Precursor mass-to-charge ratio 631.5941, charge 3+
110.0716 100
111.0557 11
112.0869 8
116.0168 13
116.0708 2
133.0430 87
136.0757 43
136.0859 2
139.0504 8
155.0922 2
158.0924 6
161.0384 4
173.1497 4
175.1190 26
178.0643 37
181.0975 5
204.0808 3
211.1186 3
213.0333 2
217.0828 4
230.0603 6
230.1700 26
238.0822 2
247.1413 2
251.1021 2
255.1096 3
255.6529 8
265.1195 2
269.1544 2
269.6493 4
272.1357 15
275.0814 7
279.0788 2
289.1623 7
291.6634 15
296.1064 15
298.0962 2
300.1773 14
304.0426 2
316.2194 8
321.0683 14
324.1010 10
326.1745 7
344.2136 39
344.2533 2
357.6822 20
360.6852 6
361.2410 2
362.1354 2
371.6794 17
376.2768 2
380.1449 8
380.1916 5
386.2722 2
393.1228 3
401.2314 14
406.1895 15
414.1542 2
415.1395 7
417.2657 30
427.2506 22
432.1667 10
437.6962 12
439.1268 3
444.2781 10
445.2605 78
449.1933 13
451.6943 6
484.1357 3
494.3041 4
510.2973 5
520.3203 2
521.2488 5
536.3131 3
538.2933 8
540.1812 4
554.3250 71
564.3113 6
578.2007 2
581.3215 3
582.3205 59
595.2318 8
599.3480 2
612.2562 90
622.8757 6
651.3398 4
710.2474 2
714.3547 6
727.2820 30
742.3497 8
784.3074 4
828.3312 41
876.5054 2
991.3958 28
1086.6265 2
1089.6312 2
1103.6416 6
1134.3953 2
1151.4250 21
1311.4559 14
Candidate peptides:
1. [+229.1629]-NTHC[+57.0215]C[+57.0215]YTDYC[+57.0215]NR (0.99)
Molecular formula: C73[13C]4H114N23[15N]O26S3
Mass error: +0.1 ppm
Share of listed intensity explained: 76%
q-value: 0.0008
From protein: Activin receptor type-1B (ACVR1B, P36896)
Residues: 92-103
Organism: Homo sapiens
Measured neutral mass: 1891.760 Da
Order taken from the database: none
Fragment matches: immonium H 110.0716; immonium R-NH3 112.0869; immonium C(cam) 133.0430; immonium Y 136.0757; y1-NH3 158.0924; y1 175.1190; internal TD 217.0828; cleaved tag 230.1700; internal YT 265.1195; y2-NH3 272.1357; internal C[+57.0215]N 275.0814; y2 289.1623; b3++ 291.6634; internal C[+57.0215]Y-CO 296.1064; internal HC[+57.0215] 298.0962; a1 316.2194; internal C[+57.0215]C[+57.0215] 321.0683; internal C[+57.0215]Y 324.1010; b1 344.2136; internal YTD-H2O 362.1354; b4++ 371.6794; internal YTD 380.1449; a2 417.2657; b2-H2O 427.2506; y3-NH3 432.1667; internal DYC[+57.0215] 439.1268; b2 445.2605; y3 449.1933; b5++ 451.6943; internal C[+57.0215]C[+57.0215]Y 484.1357; a3 554.3250; b3-H2O 564.3113; b3 582.3205; y4-NH3 595.2318; y4 612.2562; a4 714.3547; y5 727.2820; b4 742.3497; y6 828.3312; y7 991.3958; y8-NH3 1134.3953; y8 1151.4250; y9 1311.4559

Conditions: Taxonomy: Homo sapiens. Kinobeads competition pull-down with PARP inhibitors (olaparib, talazoparib, niraparib) in a lysate mix of human cell lines and placenta, in a 9-point dose-response with TMT quantification. The aim is to find kinase off-targets of each inhibitor. Sample conditions: material: lysate mix of HEK293, K-562, HepG2 cells and placenta; method: kinobeads pull-down, TMT labelled. Protease for the digest: trypsin.